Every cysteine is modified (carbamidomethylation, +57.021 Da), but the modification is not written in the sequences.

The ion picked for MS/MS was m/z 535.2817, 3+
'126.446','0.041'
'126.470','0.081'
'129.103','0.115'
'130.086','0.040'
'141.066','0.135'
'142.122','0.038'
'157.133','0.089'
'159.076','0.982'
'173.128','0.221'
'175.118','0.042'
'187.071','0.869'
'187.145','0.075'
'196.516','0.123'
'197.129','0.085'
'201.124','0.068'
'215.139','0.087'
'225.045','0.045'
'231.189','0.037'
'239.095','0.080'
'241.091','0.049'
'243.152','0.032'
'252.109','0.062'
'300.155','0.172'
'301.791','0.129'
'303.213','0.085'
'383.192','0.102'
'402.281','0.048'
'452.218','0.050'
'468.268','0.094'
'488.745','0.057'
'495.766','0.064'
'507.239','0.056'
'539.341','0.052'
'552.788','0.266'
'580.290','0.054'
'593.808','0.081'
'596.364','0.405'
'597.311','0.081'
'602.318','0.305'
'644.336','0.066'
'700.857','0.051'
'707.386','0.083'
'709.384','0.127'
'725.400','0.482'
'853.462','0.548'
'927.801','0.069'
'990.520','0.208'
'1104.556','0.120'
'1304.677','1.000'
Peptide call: DALTVNHQEGHVRK (0.99)
Error: +0.4 ppm | Backbone bonds with an ion: 11 of 13 | Protein match: Pyrroline-5-carboxylate reductase (SMACR_08891, A0A8S9A3Q4) | Protein positions: 121-134 | Observed mass: 1602.823 Da
Fragment matches: 303.21 (y2); 402.28 (y3); 539.34 (y4); 596.36 (y5); 725.40 (y6); 853.46 (y7); 990.52 (y8); 495.77 (y8++); 1104.56 (y9); 552.79 (y9++); 602.32 (y10++); 1304.68 (y11); 709.38 (y12++); 187.07 (b2); 300.16 (b3); 129.10 (y1-H2O); 130.09 (y1-NH3); 707.39 (y6-H2O); 593.81 (y10-NH3++); 644.34 (y11-NH3++); 383.19 (b4-H2O); 159.08 (a2); 173.13 (int(TV-CO)); 187.15 (int(LT-CO)); 197.13 (int(LT-H2O)); 201.12 (int(TV)); 215.14 (int(LT)); 252.11 (int(NH))

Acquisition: The analysed material came from Sordaria macrospora. Sample details: strain: R19027 (wild type); genotype: wild type; genome: PRJNA391581; material: mycelium; time: 7 days; medium: BMM liquid medium; method: trypsin digestion, pH 8. Peptides were generated by digestion with trypsin.